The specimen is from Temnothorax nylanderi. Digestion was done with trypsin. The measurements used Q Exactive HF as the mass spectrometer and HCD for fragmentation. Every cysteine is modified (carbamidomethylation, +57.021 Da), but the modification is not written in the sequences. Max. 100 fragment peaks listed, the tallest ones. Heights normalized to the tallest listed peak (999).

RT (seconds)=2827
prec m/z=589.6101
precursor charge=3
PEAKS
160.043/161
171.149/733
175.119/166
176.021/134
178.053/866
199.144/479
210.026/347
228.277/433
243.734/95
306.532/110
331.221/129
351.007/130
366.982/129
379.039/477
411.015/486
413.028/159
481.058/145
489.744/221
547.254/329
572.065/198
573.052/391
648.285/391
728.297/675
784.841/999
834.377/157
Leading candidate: VVLCSDDEQFGGERR
How sure: 0.99
Molecular formula: C72H115N23O27S | Calculated mass: 1765.8053 Da | Precursor error: +1.8 ppm | Bonds covered: 8 of 14 | Observed mass: 1765.808 Da
Fragment assignments:
175.119,y1
331.221,y2
489.744,y8^2
547.254,y9^2
648.285,y11^2
728.297,y12^2
784.841,y13^2
834.377,y14^2
199.144,b2
171.149,a2